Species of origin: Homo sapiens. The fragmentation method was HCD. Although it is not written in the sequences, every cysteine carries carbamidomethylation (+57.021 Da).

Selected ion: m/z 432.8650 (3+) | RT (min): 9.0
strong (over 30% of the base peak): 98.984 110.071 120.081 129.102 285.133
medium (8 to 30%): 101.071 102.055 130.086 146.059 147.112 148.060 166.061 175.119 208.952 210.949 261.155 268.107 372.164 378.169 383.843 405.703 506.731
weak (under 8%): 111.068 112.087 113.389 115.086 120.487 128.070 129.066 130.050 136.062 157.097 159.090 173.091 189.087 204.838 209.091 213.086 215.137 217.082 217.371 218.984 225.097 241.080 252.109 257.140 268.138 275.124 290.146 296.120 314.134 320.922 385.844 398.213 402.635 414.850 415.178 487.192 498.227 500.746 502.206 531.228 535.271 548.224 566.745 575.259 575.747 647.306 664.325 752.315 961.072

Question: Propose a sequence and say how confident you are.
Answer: FHSDFQHHNK 99%

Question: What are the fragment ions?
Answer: y1 (147.112), y2 (261.155), y3 (398.213), y4 (535.271), y4 2+ (268.138), y6 2+ (405.703), y8 2+ (506.731), y9 2+ (575.259), y9 3+ (383.843), b2 (285.133), b3 (372.164), b4 (487.192), b9 2+ (575.747), y1-H2O (129.102), y1-NH3 (130.086), a2 (257.140), internal HS (225.097), internal HN (252.109), internal HH (275.124), imm. Q (101.071), imm. H (110.071), imm. F (120.081)